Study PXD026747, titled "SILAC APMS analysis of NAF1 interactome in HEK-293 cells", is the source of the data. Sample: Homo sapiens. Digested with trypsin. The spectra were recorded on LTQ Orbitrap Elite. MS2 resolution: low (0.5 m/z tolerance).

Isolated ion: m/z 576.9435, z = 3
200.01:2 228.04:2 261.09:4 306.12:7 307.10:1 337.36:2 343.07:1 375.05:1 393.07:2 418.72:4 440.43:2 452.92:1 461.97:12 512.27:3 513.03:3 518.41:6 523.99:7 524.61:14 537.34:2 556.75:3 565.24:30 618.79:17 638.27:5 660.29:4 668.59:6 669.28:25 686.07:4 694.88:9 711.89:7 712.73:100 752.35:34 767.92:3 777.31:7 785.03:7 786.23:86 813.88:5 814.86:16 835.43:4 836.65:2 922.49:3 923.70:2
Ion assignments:
y6	835.43
y7 +S	922.49
y7++	461.97
y10++ +SPE	618.79
y11++ +T	669.28
y12++ +S	712.73
y13++ +F	786.23
y13+++	524.61
y14++ +G	814.86
b3 +TGF	306.12
b4 +S	393.07
Possible sequences: {"TGFSTSPESPYTHWK(+4)": "99%"}
Elemental formula: C79H105[2H]4N19O25
Share of listed intensity explained: 63%
Backbone bonds with an ion: 7 of 14
From protein: Protein arginine N-methyltransferase 1 (PRMT1, Q99873)
Location: 299-313
Precursor neutral mass: 1727.809 Da